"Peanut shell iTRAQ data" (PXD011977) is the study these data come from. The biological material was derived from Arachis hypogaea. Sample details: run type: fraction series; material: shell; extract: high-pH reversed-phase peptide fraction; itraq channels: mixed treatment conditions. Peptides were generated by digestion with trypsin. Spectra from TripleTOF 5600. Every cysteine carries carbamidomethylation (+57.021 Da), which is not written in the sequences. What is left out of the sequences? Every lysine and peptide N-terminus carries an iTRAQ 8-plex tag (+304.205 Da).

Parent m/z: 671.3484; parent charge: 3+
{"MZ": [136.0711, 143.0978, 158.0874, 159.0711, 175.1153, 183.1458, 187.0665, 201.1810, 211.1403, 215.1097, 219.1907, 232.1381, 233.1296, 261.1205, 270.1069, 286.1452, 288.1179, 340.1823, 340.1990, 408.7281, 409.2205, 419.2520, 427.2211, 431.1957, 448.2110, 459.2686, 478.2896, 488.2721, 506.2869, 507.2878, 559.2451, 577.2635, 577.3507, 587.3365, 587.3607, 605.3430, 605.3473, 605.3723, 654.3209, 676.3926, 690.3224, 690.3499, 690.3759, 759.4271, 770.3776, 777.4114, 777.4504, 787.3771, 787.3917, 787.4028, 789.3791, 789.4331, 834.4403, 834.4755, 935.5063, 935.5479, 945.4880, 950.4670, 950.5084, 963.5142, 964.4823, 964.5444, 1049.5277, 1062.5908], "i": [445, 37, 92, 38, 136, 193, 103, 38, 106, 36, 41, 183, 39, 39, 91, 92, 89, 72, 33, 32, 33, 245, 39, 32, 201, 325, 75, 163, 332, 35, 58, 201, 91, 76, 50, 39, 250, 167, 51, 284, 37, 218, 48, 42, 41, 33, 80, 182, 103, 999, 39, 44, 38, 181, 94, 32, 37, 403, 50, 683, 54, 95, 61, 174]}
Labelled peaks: 232.1381 = y2 +GR, 448.2110 = y4 +SE, 577.2635 = y5 +E, 690.3499 = y6 +L, 787.3917 = y7 +P, 950.4670 = y8 +Y, 1049.5277 = y9 +V, 419.2520 = b1 +N, 506.2869 = b2 +S, 605.3473 = b3 +V, 676.3926 = b4 +A, 777.4504 = b5 +T, 834.4755 = b6 +G, 963.5142 = b7 +E, 1062.5908 = b8 +V, 215.1097 = y2-17, 431.1957 = y4-17, 559.2451 = y5-18, 770.3776 = y7-17, 488.2721 = b2-18, 587.3365 = b3-18, 759.4271 = b5-18, 945.4880 = b7-18, 478.2896 = a2, 577.3507 = a3, 935.5063 = a7, 270.1069 = internal TGE-18, 288.1179 = internal TGE, 427.2211 = internal PLES, 507.2878 = b2 isotope
Suggested sequence: NSVATGEVYPLESEGR
Est. probability: 99%
Competing matches: nothing close
Modified residues: only the fixed ones; Elemental formula: C79[13C]7H138N23[15N]O31; Calculated mass: 2011.0165 Da; Share of listed intensity explained: 54%; Cleavages seen: 13 of 15; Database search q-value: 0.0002